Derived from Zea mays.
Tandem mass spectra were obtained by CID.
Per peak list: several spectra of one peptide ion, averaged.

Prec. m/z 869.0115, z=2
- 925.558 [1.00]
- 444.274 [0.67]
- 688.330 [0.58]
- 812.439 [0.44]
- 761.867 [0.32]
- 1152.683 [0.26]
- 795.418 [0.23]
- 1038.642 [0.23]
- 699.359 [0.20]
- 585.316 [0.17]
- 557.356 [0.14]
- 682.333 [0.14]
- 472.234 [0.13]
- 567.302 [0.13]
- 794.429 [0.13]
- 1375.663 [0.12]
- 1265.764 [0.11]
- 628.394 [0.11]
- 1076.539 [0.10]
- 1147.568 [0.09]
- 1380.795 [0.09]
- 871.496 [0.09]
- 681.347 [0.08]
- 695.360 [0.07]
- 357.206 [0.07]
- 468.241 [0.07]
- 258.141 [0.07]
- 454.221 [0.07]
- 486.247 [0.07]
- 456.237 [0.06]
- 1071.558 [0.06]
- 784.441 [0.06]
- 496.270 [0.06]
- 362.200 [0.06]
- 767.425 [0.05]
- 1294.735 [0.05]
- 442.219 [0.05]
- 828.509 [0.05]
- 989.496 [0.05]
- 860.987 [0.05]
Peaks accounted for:
258.141	b_3
357.206	b_4
442.219	internal VDLN
444.274	y_4
454.221	b_5-H2O
456.237	internal DLNL
472.234	b_5
557.356	y_5
567.302	b_6-H2O
585.316	b_6
628.394	y_6
681.347	b_7-H2O
682.333	b_7-NH3
699.359	b_7
784.441	a_8
794.429	b_8-H2O
795.418	b_8-NH3
812.439	b_8
828.509	y_8
925.558	y_9
1038.642	y_10
1152.683	y_11
1265.764	y_12
1380.795	y_13
ID: ASVVDLNLPSIAIPSLK
Est. probability: 99%
Modifications: none | Elemental formula: C79H137N19O24 | Cleavages seen: 10 of 16 | Order not shown by the fragments: A1-V3, S10-I11, P14-K17